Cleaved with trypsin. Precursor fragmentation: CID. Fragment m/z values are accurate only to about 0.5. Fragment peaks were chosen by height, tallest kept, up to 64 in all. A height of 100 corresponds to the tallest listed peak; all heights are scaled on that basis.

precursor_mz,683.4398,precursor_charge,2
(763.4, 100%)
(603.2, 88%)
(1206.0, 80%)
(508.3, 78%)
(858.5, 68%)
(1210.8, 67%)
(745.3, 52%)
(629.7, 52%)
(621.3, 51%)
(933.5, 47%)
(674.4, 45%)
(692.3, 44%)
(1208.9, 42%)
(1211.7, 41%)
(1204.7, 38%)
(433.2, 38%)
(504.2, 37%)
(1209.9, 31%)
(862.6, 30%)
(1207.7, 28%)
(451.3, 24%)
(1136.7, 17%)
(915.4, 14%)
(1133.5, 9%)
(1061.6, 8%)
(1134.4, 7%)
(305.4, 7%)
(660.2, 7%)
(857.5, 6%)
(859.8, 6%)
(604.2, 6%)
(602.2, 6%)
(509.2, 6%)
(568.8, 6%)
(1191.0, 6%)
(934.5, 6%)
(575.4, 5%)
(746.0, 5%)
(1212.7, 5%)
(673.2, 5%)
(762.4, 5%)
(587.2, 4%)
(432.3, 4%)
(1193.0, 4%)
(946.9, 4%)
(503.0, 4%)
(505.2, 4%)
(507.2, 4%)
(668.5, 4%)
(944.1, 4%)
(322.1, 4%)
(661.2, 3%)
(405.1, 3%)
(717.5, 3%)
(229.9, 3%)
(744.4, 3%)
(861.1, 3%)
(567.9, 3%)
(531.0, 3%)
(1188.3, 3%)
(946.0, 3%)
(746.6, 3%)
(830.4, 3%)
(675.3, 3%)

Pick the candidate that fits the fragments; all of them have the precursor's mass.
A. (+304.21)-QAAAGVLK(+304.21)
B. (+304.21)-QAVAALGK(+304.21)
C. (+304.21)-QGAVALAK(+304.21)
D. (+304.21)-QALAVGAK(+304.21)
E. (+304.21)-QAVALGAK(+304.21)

B
The b and y ions that match come to 7 for A, 14 for B, 5 for C, 6 for D and 10 for E.

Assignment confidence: confident
Annotation:
| m/z | ion |
|---|---|
| 405.1 | a1 |
| 433.2 | b1 |
| 451.3 | y1 |
| 504.2 | b2 |
| 505.2 | b2 isotope |
| 508.3 | y2 |
| 509.2 | y2 isotope |
| 575.4 | a3 |
| 603.2 | b3 |
| 604.2 | b3 isotope |
| 621.3 | y3 |
| 692.3 | y4 |
| 745.3 | b5 |
| 763.4 | y5 |
| 858.5 | b6 |
| 862.6 | y6 |
| 915.4 | b7 |
| 933.5 | y7 |
| 934.5 | y7 isotope |